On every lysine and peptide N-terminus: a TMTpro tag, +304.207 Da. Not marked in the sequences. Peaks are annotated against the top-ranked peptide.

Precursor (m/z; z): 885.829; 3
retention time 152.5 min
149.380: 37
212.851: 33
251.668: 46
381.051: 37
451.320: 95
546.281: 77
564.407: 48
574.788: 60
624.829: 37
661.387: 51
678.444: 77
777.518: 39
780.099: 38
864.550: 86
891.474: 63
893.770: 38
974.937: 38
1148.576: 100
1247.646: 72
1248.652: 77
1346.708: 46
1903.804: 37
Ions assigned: {"451.320": "y1", "564.407": "y2", "678.444": "y3", "777.518": "y4", "864.550": "y5", "661.387": "b3", "891.474": "b5", "1148.576": "b8", "1247.646": "b9", "1346.708": "b10", "1248.652": "b9 M+1"}
Assignment: QVETEEAGVVTTATASVNLK, very strong, 99%
Modified residues: only the fixed ones
Molecular formula: C102[13C]14H197N25[15N]4O40
Calculated monoisotopic mass: 2654.4624 Da
Matched intensity: 61%
Cleavages seen: 10 of 19
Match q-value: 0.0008
Source protein: PC4 and SFRS1-interacting protein (PSIP1, O75475)
Protein positions: 156-175
Observed mass: 2654.465 Da
Order not fixed by the main ion series: Q1-E3, T4-E5, E6-G8, T11-A15

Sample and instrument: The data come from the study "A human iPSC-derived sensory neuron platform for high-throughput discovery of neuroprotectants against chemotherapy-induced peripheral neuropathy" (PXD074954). The sample analysed here came from Homo sapiens. Sample details: run type: fraction series; extract: Fe-NTA phosphopeptide enrichment; fraction: 1. The protease here was trypsin. Instrument = Orbitrap Ascend; fragmentation = HCD.